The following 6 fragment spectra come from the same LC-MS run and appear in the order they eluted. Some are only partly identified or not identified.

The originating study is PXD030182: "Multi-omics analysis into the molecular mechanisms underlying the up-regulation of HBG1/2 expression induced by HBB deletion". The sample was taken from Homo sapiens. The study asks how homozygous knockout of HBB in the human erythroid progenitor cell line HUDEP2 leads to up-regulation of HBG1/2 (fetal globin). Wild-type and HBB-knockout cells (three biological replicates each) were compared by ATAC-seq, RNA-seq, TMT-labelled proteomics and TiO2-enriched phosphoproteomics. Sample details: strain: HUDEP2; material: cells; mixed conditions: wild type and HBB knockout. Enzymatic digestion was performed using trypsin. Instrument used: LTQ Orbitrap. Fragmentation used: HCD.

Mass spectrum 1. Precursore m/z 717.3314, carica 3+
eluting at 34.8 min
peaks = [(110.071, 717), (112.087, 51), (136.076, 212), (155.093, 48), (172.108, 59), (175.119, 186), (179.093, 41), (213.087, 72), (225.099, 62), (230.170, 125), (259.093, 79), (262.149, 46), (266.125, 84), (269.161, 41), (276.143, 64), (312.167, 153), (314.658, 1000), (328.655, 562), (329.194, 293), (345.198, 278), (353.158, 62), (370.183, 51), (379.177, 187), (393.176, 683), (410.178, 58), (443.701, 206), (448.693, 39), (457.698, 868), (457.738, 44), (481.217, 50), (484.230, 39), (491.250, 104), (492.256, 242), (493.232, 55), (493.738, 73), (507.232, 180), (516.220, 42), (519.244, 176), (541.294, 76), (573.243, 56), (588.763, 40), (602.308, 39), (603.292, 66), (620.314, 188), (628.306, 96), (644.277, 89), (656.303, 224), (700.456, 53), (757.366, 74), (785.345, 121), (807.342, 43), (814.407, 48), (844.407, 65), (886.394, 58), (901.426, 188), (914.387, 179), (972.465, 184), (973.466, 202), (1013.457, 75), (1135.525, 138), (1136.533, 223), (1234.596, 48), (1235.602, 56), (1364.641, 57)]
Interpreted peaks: 175.12: y1 +R, 329.19: y3 +PG, 492.26: y4 +Y, 620.31: y5 +Q, 844.41: y7 +SH, 901.43: y8 +G, 972.47: y9 +A, 1135.53: y10 +Y, 1234.60: y11 +V, 345.20: b1 +[+229.1629]-D, 519.24: b2 +C[+71.0371], 656.30: b3 +H, 328.66: b3^2+, 785.35: b4 +E, 393.18: b4^2+, 914.39: b5 +E, 457.70: b5^2+, 1013.46: b6 +V, 507.23: b6^2+, 588.76: b7^2+ +Y, 312.17: y3-NH3, 603.29: y5-NH3, 448.69: b5-H2O^2+, 491.25: a2, 628.31: a3, 886.39: a5, 225.10: internal SH, 259.09: internal EE, 266.13: internal HQ, 353.16: internal SHQ, 410.18: internal GSHQ, 516.22: internal SHQY, 110.07: imm(H), 112.09: imm(R-NH3), 136.08: imm(Y), 230.17: cleaved tag, 973.47: y9 13C, 1136.53: y10 13C, 1235.60: y11 13C
Rank 1: [+229.1629]-DC[+71.0371]HEEVYAGSHQYPGR with an M+2 precursor
Confidence: 0.90
Protein: Golgi resident protein GCP60 (ACBD3, Q9H3P7)

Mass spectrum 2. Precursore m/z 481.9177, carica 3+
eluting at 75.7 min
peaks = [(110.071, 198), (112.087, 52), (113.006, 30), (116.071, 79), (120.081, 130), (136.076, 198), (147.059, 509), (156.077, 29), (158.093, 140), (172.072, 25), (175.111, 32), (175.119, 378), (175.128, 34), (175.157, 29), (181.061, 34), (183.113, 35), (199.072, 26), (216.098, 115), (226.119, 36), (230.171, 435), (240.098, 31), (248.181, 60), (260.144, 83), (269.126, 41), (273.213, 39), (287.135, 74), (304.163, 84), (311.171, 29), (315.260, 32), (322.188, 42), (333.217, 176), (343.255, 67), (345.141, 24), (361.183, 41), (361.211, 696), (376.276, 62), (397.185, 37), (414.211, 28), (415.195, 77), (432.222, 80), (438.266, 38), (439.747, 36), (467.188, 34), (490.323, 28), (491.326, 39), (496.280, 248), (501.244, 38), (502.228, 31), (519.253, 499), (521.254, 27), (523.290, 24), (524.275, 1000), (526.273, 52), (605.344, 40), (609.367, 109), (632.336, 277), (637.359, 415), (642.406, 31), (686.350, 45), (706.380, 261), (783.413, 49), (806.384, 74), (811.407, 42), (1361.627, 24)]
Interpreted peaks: 175.12: y1 +R, 304.16: y2 +E, 432.22: y3 +Q, 519.25: y4 +S, 632.34: y5 +L, 806.38: y6 +C[+71.0371], 361.21: b1 +[+229.1629]-M, 524.28: b2 +Y, 637.36: b3 +L, 811.41: b4 +C[+71.0371], 158.09: y1-NH3, 287.14: y2-NH3, 414.21: y3-H2O, 415.20: y3-NH3, 501.24: y4-H2O, 502.23: y4-NH3, 333.22: a1, 496.28: a2, 609.37: a3, 783.41: a4, 216.10: internal SQ, 345.14: internal SQE, 112.09: imm(R-NH3), 136.08: imm(Y), 230.17: cleaved tag
Rank 1: [+229.1629]-MYLC[+71.0371]LSQER with an M+1 precursor
Confidence: 0.90
Protein: Recombining binding protein suppressor of hairless (RBPJ, Q06330)

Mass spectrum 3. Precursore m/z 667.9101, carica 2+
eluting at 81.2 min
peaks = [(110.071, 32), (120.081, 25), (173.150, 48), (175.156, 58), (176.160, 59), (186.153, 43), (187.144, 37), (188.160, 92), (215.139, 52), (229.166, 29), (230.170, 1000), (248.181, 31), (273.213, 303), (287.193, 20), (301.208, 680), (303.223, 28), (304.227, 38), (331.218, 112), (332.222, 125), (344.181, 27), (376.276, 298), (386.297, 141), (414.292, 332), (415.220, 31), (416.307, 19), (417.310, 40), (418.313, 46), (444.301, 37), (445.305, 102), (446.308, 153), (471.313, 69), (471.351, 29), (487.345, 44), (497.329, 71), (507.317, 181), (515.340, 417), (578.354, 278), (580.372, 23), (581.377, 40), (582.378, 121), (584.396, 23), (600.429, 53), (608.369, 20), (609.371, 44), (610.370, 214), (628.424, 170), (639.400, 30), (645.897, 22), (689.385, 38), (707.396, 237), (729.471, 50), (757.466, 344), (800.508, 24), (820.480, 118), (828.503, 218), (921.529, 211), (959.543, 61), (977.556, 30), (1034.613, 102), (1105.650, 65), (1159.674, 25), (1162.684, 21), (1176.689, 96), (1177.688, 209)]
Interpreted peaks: 376.28: y1 +K[TMT6plex], 507.32: y2 +M, 578.35: y3 +A, 707.40: y4 +E, 820.48: y5 +I, 921.53: y6 +T, 1034.61: y7 +I, 301.21: b1 +[TMT6plex]-A, 414.29: b2 +I, 515.34: b3 +T, 628.42: b4 +I, 757.47: b5 +E, 828.50: b6 +A, 959.54: b7 +M, 689.39: y4-H2O, 497.33: b3-H2O, 273.21: a1, 386.30: a2, 487.35: a3, 600.43: a4, 729.47: a5, 800.51: a6, 187.14: internal IT-CO, 215.14: internal IT, 344.18: internal TIE, 415.22: internal TIEA, 230.17: cleaved tag
Rank 1: [TMT6plex]-AITIEAMK[TMT6plex]
Confidence: 0.99
Share of listed intensity explained: 71%
Cleavages seen: 7 of 7
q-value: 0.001
Protein: Importin subunit beta-1 (KPNB1, Q14974)
Order not fixed by the main ion series: none

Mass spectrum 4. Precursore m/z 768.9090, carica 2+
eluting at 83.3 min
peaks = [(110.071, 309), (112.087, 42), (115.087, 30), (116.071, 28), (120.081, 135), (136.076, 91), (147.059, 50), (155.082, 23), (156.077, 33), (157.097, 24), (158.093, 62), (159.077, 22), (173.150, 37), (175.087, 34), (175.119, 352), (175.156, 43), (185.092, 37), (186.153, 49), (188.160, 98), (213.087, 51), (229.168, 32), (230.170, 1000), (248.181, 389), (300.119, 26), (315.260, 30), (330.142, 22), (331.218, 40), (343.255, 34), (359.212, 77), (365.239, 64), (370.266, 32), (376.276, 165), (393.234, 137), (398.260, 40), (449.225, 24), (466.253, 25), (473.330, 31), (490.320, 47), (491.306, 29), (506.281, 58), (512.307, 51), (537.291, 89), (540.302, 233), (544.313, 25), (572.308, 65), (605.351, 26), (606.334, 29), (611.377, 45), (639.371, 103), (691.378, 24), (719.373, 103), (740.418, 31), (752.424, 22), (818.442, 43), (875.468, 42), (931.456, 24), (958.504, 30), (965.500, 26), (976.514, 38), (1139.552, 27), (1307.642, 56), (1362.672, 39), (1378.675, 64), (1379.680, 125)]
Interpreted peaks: 175.12: y1 +R, 965.50: y9, 1139.55: y10 +C[+71.0371], 398.26: b2 +[+229.1629]-PA, 572.31: b3 +C[+71.0371], 719.37: b4 +F, 818.44: b5 +V, 875.47: b6 +G, 976.51: b7 +T, 1362.67: b11, 158.09: y1-NH3, 330.14: y3-NH3, 958.50: b7-H2O, 370.27: a2, 544.31: a3, 691.38: a4, 112.09: imm(R-NH3), 120.08: imm(F), 230.17: cleaved tag
Rank 1: [+229.1629]-PAC[+71.0371]FVGTITGDR
Confidence: 0.80

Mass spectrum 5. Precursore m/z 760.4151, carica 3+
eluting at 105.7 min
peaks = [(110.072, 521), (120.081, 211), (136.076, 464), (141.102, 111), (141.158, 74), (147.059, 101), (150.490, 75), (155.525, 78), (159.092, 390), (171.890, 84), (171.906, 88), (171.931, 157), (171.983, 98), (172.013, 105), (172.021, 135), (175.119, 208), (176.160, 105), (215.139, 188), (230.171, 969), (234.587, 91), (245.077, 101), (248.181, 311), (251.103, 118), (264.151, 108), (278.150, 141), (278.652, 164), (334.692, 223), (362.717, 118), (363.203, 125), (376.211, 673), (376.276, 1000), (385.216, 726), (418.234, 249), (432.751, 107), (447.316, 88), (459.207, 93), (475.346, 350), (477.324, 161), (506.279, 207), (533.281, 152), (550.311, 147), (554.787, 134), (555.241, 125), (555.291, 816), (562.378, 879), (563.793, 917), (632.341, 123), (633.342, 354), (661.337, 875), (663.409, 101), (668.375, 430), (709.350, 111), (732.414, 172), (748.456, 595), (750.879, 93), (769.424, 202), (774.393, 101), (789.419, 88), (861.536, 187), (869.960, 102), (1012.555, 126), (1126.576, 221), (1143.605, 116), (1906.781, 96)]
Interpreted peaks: 376.28: y1 +K[TMT6plex], 475.35: y2 +V, 562.38: y3 +S, 748.46: y4 +W, 861.54: y5 +I, 418.23: b2 +[TMT6plex]-MG, 555.29: b3 +H, 278.15: b3^2+, 668.38: b4 +L, 334.69: b4^2+, 769.42: b5 +T, 385.22: b5^2+, 506.28: b7^2+ +LE, 1126.58: b8 +D, 563.79: b8^2+, 709.35: b10^2+ +YQ, 376.21: b5-H2O^2+, 432.75: b6-H2O^2+, 554.79: b8-H2O^2+, 215.14: internal LT, 245.08: internal ED, 459.21: internal TLED, 110.07: imm(H), 136.08: imm(Y), 159.09: imm(W), 230.17: cleaved tag, 278.65: b3^2+ 13C
Rank 1: [TMT6plex]-MGHLTLEDYQIWSVK[TMT6plex] with an M+1 precursor
Confidence: 0.99
Share of listed intensity explained: 67%
Cleavages seen: 11 of 14
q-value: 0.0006
Protein: Ubiquitin carboxyl-terminal hydrolase 32 (USP32, Q8NFA0)
Order not fixed by the main ion series: M1-G2, L6-E7, Y9-Q10

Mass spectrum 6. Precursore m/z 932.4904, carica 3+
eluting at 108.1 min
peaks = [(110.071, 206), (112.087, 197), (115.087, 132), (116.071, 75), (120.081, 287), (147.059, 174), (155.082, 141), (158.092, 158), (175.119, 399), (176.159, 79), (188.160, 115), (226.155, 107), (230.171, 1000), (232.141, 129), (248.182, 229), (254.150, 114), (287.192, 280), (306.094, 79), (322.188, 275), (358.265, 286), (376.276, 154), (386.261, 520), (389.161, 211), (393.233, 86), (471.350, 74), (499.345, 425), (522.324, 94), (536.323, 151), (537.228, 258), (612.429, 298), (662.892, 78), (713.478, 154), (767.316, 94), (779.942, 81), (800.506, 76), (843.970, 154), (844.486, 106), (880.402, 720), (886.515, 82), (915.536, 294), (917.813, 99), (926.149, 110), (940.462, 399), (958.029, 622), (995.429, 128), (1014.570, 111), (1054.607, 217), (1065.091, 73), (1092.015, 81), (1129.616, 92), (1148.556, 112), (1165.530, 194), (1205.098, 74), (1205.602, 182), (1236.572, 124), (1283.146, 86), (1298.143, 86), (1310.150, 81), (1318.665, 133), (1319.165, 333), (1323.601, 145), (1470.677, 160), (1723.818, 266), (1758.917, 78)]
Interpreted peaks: 175.12: y1 +R, 232.14: y2 +G, 537.23: y4 +MC[+71.0371], 767.32: y6 +TE, 880.40: y7 +L, 995.43: y8 +D, 1165.53: y10 +GL, 1236.57: y11 +A, 1323.60: y12 +S, 1470.68: y13 +F, 1723.82: y16 +PGV, 940.46: y17^2+ +R, 1092.02: y20^2+ +TSD, 1148.56: y21^2+ +L, 1205.10: y22^2+ +I, 287.19: b1 +[+229.1629]-G, 386.26: b2 +V, 499.35: b3 +I, 612.43: b4 +L, 713.48: b5 +T, 800.51: b6 +S, 915.54: b7 +D, 536.32: b8^2+ +R, 662.89: b11^2+ +PGV, 779.94: b13^2+ +FS, 843.97: b15^2+ +AG, 958.03: b17^2+ +LD, 1014.57: b18^2+ +L, 1065.09: b19^2+ +T, 1129.62: b20^2+ +E, 158.09: y1-NH3, 389.16: y3-NH3, 1054.61: b8-NH3, 358.27: a2, 471.35: a3, 926.15: precursor-H2O^3+, 155.08: internal PG, 254.15: internal PGV, 306.09: internal MC[+71.0371], 112.09: imm(R-NH3), 120.08: imm(F), 230.17: cleaved tag, 1205.60: y22^2+ 13C
Rank 1: [+229.1629]-GVILTSDRPGVFSAGLDLTEMC[+71.0371]GR with an M+1 precursor
Confidence: 0.90
Protein: Enoyl-CoA delta isomerase 1, mitochondrial (ECI1, P42126)